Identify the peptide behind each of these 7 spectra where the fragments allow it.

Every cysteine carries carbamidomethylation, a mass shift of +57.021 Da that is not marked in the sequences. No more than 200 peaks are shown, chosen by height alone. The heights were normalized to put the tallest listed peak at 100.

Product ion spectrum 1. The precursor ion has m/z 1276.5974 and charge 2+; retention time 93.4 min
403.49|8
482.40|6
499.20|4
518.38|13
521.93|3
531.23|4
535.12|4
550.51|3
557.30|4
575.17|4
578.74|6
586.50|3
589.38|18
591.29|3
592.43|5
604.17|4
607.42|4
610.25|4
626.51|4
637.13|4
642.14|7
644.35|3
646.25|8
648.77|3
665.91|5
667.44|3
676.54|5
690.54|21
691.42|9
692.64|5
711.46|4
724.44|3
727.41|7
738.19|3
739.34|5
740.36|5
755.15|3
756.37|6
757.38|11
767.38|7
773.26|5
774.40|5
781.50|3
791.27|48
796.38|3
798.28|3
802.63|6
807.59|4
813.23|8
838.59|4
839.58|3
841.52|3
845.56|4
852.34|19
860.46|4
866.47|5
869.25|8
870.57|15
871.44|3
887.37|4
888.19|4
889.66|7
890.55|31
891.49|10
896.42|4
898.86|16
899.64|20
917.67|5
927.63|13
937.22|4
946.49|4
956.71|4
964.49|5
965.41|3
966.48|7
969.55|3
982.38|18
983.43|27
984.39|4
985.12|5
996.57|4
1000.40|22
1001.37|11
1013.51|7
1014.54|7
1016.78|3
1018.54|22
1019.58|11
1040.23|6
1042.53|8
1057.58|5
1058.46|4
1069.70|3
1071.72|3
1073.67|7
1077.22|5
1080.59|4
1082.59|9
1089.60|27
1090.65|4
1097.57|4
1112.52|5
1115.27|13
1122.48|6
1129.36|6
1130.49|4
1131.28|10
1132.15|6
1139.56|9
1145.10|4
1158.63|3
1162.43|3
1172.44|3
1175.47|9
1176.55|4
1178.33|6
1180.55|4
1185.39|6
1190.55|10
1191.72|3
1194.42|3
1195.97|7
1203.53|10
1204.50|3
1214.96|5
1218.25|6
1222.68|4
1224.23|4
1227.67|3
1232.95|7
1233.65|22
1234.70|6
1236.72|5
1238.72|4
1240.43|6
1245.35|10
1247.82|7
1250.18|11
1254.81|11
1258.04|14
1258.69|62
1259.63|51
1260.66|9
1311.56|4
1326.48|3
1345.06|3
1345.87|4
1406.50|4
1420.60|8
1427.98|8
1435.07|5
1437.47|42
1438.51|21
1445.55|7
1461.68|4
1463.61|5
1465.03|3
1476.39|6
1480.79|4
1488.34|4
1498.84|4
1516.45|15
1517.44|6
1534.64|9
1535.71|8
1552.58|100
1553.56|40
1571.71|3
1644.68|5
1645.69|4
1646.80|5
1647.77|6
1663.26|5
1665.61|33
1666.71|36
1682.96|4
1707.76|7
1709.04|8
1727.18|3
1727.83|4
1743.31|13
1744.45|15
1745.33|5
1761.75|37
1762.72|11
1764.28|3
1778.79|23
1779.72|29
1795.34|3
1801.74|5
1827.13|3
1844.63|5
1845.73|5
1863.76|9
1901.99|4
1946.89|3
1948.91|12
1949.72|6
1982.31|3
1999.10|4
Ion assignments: [(518.38, "y5"), (589.38, "y6"), (604.17, "b5"), (756.37, "b7-H2O"), (757.38, "b7-NH3"), (791.27, "y8"), (887.37, "b8"), (890.55, "y9"), (891.49, "y9 13C"), (982.38, "b9-H2O"), (983.43, "b9-NH3"), (984.39, "b9-NH3 13C"), (1000.40, "b9"), (1001.37, "b9 13C"), (1018.54, "y10"), (1019.58, "y10 13C"), (1082.59, "y21++"), (1089.60, "y11"), (1090.65, "y11 13C"), (1115.27, "b10"), (1190.55, "y12"), (1191.72, "y12 13C"), (1437.47, "y14"), (1438.51, "y14 13C"), (1445.55, "b13-H2O"), (1463.61, "b13"), (1534.64, "b14"), (1535.71, "b14 13C"), (1552.58, "y15"), (1553.56, "y15 13C"), (1644.68, "b15-H2O"), (1665.61, "y16"), (1666.71, "y16 13C"), (1761.75, "b16"), (1762.72, "b16 13C"), (1778.79, "y17"), (1779.72, "y17 13C"), (1946.89, "b18-NH3"), (1948.91, "y19"), (1949.72, "y19 13C")]
Best hit: SWDNTGLLIDCSTAQVTTADANAK (99%)

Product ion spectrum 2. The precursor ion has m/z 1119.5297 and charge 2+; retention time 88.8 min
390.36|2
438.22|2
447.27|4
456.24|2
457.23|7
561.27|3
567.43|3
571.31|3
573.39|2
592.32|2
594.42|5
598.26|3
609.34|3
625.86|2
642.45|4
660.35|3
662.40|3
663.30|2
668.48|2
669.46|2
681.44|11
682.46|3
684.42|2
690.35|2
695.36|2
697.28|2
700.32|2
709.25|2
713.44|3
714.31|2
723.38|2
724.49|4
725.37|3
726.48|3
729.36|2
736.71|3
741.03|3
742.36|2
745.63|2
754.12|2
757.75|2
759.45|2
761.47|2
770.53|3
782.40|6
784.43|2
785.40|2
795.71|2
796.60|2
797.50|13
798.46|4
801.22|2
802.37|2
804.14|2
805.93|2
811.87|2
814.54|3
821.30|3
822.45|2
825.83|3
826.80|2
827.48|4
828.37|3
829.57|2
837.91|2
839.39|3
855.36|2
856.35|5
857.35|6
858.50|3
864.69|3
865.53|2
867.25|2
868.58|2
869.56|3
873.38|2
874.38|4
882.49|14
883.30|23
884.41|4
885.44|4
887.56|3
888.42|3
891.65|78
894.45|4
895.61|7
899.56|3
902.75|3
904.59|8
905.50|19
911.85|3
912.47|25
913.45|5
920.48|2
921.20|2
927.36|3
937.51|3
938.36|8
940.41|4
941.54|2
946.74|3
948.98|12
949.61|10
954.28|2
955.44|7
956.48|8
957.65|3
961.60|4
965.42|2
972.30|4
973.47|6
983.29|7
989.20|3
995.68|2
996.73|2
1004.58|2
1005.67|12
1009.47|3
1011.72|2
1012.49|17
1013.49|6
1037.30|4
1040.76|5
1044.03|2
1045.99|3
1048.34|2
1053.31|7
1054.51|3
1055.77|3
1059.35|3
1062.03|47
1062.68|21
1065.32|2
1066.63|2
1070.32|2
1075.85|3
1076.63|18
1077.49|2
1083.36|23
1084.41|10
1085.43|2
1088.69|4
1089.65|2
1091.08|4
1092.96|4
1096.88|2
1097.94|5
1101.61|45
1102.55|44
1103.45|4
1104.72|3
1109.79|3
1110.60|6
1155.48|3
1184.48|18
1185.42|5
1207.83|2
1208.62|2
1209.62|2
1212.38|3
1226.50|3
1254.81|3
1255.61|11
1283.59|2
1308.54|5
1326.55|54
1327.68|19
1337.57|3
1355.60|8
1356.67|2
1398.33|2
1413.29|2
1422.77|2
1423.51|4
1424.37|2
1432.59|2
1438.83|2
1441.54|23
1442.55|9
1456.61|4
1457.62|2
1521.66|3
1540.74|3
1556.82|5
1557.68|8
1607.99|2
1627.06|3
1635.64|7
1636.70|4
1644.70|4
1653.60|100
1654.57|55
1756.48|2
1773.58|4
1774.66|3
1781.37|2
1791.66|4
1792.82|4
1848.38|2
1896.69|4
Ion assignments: [(447.27, "y4"), (457.23, "b4"), (681.44, "y6"), (782.40, "y7"), (797.50, "b7"), (798.46, "b7 13C"), (882.49, "y17-H2O++"), (883.30, "y8"), (891.65, "y17++"), (894.45, "b8-H2O"), (912.47, "b8"), (913.45, "b8 13C"), (948.98, "y18++"), (955.44, "a9"), (965.42, "b9-H2O"), (1005.67, "y19++"), (1012.49, "y9"), (1013.49, "y9 13C"), (1062.03, "y20++"), (1083.36, "y10"), (1084.41, "y10 13C"), (1155.48, "b11"), (1184.48, "y11"), (1185.42, "y11 13C"), (1226.50, "b12"), (1255.61, "y12"), (1308.54, "y13-H2O"), (1326.55, "y13"), (1327.68, "y13 13C"), (1337.57, "b13-H2O"), (1355.60, "b13"), (1356.67, "b13 13C"), (1441.54, "y14"), (1442.55, "y14 13C"), (1456.61, "b14"), (1457.62, "b14 13C"), (1557.68, "b15"), (1635.64, "y16-H2O"), (1644.70, "b16"), (1653.60, "y16"), (1654.57, "y16 13C"), (1791.66, "b17"), (1792.82, "b17 13C")]
Best hit: DLIDKPDDAATAETTSFGWGK (99%)

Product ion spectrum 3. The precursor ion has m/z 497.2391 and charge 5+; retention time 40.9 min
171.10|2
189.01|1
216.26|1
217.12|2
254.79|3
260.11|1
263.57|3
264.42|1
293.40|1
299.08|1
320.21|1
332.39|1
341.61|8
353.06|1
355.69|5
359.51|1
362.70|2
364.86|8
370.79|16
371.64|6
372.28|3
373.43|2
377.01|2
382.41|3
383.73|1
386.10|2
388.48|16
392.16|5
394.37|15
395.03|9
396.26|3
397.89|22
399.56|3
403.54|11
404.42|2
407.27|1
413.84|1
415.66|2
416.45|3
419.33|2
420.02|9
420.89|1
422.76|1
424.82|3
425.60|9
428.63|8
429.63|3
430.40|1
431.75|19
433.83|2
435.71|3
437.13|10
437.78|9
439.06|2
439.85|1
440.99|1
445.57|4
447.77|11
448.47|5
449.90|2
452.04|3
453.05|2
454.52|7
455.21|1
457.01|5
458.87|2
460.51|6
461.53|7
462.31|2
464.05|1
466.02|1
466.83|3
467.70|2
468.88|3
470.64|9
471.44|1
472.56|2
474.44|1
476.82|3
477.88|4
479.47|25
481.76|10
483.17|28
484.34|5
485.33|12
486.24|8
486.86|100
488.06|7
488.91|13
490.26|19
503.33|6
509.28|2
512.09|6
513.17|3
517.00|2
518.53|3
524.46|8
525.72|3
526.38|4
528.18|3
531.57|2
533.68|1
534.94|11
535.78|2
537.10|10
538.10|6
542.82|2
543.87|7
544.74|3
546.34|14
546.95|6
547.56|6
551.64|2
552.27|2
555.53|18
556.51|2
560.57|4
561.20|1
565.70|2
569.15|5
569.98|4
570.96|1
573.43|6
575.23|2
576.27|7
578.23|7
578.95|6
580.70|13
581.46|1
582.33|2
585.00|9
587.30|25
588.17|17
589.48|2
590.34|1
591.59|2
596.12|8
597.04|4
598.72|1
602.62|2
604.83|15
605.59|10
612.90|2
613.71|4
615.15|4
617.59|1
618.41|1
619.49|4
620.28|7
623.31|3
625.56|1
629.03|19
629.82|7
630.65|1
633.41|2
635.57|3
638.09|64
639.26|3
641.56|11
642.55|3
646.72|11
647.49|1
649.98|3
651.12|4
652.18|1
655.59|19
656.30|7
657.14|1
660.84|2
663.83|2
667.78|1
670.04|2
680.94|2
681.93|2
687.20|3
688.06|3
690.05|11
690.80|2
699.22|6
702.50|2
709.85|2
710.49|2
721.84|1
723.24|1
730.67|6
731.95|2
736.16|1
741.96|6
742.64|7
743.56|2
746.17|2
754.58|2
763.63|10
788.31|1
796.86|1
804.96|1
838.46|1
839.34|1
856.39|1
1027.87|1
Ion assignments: [(447.77, "b7++"), (479.47, "y8++"), (483.17, "b4-NH3"), (484.34, "b4-NH3 13C"), (526.38, "y4"), (555.53, "b9++"), (587.30, "y10++"), (604.83, "b10++"), (638.09, "y11++"), (641.56, "y5"), (642.55, "y5 13C"), (655.59, "b11++"), (763.63, "b13++")]
Best hit: KHSFQEHQSVTSETNTDEHIK (99%)

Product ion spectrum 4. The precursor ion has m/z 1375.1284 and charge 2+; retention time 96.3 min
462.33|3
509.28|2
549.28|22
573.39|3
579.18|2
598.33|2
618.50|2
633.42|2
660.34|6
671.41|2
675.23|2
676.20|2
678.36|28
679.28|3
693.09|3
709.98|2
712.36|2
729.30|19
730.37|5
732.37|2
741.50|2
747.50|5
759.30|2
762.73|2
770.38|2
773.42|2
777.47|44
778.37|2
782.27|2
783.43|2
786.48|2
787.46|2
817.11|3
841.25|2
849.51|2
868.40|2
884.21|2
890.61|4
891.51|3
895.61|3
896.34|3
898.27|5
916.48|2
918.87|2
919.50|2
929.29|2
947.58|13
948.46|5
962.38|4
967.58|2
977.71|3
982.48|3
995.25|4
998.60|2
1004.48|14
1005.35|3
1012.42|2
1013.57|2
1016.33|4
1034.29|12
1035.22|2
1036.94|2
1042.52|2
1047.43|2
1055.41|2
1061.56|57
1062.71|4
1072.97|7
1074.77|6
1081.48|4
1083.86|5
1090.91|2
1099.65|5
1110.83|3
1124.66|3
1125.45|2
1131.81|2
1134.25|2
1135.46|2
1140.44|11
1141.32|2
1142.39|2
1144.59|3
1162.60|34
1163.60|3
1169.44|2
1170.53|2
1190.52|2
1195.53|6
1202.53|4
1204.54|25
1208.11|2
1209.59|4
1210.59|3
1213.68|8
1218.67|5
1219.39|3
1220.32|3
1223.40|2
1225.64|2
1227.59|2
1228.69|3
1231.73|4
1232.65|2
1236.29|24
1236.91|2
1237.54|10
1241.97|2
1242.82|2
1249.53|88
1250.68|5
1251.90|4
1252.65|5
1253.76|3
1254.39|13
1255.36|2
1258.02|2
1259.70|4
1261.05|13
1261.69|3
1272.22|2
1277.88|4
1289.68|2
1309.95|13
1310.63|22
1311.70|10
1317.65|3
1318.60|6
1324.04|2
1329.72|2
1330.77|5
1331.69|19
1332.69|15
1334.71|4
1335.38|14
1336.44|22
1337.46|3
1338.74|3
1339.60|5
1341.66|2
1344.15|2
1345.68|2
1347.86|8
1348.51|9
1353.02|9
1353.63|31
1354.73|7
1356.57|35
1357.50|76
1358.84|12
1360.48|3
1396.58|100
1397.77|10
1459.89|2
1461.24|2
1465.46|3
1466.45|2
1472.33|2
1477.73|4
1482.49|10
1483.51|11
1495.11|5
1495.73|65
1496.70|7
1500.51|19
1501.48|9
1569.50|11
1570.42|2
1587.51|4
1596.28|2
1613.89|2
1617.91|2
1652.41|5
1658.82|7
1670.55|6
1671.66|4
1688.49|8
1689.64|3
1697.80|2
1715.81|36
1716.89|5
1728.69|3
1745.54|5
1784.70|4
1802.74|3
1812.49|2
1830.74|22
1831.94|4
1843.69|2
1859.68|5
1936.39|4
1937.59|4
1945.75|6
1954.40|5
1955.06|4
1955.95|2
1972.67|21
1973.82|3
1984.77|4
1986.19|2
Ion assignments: [(462.33, "y4"), (549.28, "y5"), (660.34, "y6-H2O"), (678.36, "y6"), (679.28, "y6 13C"), (729.30, "b6-H2O"), (747.50, "b6"), (777.47, "y7"), (778.37, "y7 13C"), (919.50, "b8"), (947.58, "y9"), (948.46, "y9 13C"), (1004.48, "y10"), (1005.35, "y10 13C"), (1016.33, "b9-H2O"), (1034.29, "b9"), (1035.22, "b9 13C"), (1061.56, "y11"), (1062.71, "y11 13C"), (1140.44, "y22++"), (1144.59, "y12-H2O"), (1162.60, "y12"), (1163.60, "y12 13C"), (1204.54, "y23++"), (1249.53, "y13"), (1250.68, "y13 13C"), (1254.39, "b11"), (1255.36, "b11 13C"), (1261.05, "y24++"), (1310.63, "y25++"), (1336.44, "b12-NH3"), (1337.46, "b12-NH3 13C"), (1353.63, "b12"), (1354.73, "b12 13C"), (1396.58, "y14"), (1397.77, "y14 13C"), (1477.73, "y15-H2O"), (1482.49, "b13-H2O"), (1483.51, "b13-NH3"), (1495.73, "y15"), (1496.70, "y15 13C"), (1500.51, "b13"), (1501.48, "b13 13C"), (1569.50, "b14-H2O"), (1570.42, "b14-H2O 13C"), (1658.82, "y16"), (1715.81, "y17"), (1716.89, "y17 13C"), (1728.69, "b16-NH3"), (1784.70, "b17-H2O"), (1802.74, "b17"), (1830.74, "y18"), (1831.94, "y18 13C"), (1859.68, "b18"), (1972.67, "b19"), (1973.82, "b19 13C")]
Best hit: EVIQNYGDDGYVFSTGGGIVESAESR (99%)

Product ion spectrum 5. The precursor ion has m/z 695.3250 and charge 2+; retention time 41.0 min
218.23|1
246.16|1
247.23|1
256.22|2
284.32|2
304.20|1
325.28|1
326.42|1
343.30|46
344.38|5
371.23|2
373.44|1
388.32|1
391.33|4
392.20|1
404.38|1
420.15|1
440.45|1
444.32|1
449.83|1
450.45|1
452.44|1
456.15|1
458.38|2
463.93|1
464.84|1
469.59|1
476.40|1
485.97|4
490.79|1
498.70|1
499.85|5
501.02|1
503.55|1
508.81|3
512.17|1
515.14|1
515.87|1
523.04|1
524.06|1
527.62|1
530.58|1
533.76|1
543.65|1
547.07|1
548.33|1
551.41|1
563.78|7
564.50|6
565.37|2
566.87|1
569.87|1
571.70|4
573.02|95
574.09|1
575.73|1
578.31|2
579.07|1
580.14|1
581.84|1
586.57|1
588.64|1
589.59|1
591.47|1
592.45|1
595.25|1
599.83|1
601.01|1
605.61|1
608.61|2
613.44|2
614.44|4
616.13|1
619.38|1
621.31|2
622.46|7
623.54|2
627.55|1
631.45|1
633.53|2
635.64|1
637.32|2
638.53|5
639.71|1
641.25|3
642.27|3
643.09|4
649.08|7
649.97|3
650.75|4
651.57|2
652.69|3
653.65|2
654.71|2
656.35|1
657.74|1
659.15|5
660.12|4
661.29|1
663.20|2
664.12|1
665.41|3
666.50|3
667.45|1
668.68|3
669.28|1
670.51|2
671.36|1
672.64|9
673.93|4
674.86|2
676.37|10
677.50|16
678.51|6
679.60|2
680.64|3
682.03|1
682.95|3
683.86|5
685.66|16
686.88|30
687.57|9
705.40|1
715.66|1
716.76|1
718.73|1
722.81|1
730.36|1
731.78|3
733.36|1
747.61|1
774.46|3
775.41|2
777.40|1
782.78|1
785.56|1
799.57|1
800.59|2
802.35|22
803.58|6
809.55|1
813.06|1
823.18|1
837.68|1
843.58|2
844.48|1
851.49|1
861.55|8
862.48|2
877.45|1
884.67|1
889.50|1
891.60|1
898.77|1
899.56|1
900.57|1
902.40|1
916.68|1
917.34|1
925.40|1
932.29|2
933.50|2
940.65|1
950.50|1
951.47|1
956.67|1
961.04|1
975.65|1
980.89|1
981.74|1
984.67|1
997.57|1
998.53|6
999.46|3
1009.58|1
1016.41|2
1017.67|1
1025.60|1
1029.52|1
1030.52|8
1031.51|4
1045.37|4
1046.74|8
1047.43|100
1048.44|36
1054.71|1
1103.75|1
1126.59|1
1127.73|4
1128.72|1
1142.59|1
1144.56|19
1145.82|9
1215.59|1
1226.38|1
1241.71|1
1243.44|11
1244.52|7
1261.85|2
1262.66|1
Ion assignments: [(343.30, "y3"), (458.38, "y4"), (573.02, "y9++ or b9++"), (614.44, "y5"), (774.46, "y6"), (861.55, "y7"), (862.48, "y7 13C"), (932.29, "b7"), (1047.43, "y8 or b8"), (1144.56, "y9 or b9"), (1243.44, "b10"), (1244.52, "b10 13C")]
Best hit: NMPWSCRDPVK (99%)

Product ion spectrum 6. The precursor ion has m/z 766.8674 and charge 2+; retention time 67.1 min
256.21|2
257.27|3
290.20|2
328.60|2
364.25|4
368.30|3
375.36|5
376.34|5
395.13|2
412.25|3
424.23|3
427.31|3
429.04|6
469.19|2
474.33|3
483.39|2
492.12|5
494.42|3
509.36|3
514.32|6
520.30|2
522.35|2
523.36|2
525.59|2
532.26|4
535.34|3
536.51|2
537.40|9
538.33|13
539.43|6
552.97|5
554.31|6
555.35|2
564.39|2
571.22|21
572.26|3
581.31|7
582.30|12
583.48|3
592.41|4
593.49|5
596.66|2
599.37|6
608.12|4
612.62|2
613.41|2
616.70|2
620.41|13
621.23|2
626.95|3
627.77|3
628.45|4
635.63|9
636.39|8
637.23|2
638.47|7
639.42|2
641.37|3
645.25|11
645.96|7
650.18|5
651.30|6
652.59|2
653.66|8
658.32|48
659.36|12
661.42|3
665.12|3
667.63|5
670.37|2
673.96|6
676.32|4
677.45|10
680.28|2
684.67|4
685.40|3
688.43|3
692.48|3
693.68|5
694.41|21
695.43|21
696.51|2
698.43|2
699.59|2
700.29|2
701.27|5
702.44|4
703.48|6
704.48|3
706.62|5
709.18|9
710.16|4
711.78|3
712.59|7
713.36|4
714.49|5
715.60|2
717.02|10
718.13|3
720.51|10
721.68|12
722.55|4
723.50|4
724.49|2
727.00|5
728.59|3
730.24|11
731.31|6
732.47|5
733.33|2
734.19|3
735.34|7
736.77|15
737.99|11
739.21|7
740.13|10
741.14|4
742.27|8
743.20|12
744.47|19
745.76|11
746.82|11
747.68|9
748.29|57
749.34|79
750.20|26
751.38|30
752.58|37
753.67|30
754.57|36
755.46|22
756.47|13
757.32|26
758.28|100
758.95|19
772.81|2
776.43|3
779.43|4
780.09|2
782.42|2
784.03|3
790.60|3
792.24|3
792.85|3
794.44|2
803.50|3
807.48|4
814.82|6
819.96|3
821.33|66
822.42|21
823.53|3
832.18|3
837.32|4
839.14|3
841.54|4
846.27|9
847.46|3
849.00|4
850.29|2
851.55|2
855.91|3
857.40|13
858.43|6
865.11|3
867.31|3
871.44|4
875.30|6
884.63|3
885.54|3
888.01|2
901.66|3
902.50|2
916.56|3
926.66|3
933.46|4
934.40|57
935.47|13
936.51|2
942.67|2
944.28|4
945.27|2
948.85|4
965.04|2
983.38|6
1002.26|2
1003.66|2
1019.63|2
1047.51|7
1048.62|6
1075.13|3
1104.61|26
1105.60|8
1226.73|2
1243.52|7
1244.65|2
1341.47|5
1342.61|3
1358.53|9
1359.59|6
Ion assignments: [(290.20, "y2"), (469.19, "b5-NH3"), (571.22, "y5"), (572.26, "y5 13C"), (581.31, "b6-H2O"), (582.30, "b6-NH3"), (583.48, "b6-NH3 13C"), (599.37, "b6"), (645.25, "y12++"), (658.32, "y6"), (659.36, "y6 13C"), (694.41, "b7-H2O"), (758.28, "prec-H2O++"), (821.33, "y7"), (822.42, "y7 13C"), (857.40, "b8-H2O"), (934.40, "y8"), (935.47, "y8 13C"), (1047.51, "y9"), (1104.61, "y10"), (1105.60, "y10 13C"), (1243.52, "b12"), (1244.65, "b12 13C"), (1358.53, "b13"), (1359.59, "b13 13C")]
Best hit: WGGQGLLYSGSHDR (99%)

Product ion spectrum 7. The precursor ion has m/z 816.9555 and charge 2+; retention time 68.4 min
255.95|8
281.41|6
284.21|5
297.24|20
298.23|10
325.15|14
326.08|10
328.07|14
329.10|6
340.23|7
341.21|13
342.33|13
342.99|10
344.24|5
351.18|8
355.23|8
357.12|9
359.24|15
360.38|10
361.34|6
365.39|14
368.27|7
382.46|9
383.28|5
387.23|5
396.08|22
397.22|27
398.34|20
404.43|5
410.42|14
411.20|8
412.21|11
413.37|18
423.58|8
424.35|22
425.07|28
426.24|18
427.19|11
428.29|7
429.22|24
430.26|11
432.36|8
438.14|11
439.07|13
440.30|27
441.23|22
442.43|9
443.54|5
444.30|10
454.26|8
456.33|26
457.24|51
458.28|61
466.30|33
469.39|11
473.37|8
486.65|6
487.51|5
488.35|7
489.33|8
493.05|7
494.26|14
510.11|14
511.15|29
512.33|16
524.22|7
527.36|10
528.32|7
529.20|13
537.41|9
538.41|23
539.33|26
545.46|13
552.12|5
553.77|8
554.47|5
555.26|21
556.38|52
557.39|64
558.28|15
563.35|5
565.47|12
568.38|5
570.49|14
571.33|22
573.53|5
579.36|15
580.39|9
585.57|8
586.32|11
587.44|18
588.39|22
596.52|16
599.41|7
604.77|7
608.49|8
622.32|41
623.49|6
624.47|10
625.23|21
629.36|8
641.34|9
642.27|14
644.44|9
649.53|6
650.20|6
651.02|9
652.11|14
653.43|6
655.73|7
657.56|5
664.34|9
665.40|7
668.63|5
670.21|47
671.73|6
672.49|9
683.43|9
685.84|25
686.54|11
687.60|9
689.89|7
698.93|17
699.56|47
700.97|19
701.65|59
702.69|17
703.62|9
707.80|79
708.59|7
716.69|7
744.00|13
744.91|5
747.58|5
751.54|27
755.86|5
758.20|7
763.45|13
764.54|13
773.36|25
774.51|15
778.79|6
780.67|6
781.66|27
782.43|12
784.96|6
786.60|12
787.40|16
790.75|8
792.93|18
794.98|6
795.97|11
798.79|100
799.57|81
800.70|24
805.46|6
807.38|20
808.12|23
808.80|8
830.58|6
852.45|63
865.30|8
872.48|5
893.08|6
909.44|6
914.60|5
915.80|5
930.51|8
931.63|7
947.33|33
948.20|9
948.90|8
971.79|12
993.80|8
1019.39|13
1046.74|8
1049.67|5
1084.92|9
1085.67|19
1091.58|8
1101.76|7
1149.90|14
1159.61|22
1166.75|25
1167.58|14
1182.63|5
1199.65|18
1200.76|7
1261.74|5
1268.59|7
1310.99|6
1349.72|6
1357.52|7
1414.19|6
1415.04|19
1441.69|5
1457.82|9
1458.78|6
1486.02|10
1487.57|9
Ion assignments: no ion series assigned
Best hit: none found

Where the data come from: The specimen is from Saccharomyces cerevisiae. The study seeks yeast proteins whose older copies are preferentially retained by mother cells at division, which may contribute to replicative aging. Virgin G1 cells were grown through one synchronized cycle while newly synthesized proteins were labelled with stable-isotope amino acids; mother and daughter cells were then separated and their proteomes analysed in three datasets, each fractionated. Digestion protease: trypsin. Data were collected on LTQ Orbitrap. Fragments were measured at unit resolution, so match them within 0.5 m/z.